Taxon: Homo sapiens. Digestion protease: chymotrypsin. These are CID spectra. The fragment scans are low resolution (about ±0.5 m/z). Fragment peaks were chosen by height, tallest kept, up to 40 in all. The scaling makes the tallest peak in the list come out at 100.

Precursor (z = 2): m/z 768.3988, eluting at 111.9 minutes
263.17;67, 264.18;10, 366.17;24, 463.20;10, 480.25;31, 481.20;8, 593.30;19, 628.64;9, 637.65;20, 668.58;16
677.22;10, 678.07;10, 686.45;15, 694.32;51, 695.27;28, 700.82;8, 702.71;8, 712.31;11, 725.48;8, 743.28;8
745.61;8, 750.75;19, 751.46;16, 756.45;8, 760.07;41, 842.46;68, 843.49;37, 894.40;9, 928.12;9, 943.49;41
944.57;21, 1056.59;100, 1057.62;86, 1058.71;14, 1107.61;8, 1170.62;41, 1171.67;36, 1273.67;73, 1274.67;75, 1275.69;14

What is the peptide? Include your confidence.
TVDLGRTVTINCPF (confidence 99%)

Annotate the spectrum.
263.17 y2, 366.17 y3, 463.20 y4-17, 480.25 y4, 481.20 y4 isotope, 593.30 y5, 668.58 y12^2, 694.32 y6, 695.27 y6 isotope, 725.48 b7-18, 743.28 b7, 842.46 b8, 843.49 b8 isotope, 894.40 y8, 943.49 b9, 944.57 b9 isotope, 1056.59 b10, 1107.61 y10, 1170.62 b11, 1171.67 b11 isotope, 1273.67 b12

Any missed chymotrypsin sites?
1 altogether: after L4.